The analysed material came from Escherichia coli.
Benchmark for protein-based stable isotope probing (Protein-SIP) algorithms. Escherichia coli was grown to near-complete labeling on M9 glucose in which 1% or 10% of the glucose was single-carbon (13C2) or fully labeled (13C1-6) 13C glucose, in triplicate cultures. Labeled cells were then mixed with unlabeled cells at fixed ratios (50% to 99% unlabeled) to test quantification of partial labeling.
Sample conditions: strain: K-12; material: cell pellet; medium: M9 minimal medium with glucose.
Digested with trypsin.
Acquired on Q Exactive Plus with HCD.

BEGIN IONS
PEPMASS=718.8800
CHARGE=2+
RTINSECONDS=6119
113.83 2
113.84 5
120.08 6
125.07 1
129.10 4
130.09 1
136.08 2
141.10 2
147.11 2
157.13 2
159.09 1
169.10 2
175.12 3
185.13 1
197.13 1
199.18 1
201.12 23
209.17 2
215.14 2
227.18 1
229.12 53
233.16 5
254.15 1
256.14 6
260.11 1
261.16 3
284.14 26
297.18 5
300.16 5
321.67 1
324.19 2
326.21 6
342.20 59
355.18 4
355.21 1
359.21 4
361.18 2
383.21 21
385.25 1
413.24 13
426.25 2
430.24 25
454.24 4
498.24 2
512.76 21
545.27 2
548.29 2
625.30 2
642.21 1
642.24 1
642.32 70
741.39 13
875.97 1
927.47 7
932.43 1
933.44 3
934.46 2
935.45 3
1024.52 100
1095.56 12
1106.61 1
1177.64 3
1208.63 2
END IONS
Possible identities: {"DLLAPWVPDAPSR": "99%"}
Mods: none
Chemical formula: C66H101N17O19
Precursor error: -0.4 ppm
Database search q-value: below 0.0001
Protein's organism: Escherichia coli
Observed mass: 1435.745 Da
Residues the ladder does not order: D1-L2, A10-S12
Explained peaks: 175.12 is y1, 430.24 is y4, 545.27 is y5, 642.32 is y6, 321.67 is y6^2, 741.39 is y7, 927.47 is y8, 1024.52 is y9, 512.76 is y9^2, 1095.56 is y10, 548.29 is y10^2, 1208.63 is y11, 229.12 is b2, 342.20 is b3, 413.24 is b4, 625.30 is y6-NH3, 324.19 is b3-H2O, 201.12 is a2, 385.25 is a4, 141.10 is internal-AP-CO, 157.13 is internal-LA-CO, 169.10 is internal-AP, 185.13 is internal-LA, 197.13 is internal-VP, 199.18 is internal-LL-CO, 227.18 is internal-LL, 256.14 is internal-PW-CO, 284.14 is internal-PW, 355.18 is internal-APW, 383.21 is internal-PWV, 454.24 is internal-APWV, 498.24 is internal-WVPD, 159.09 is immonium W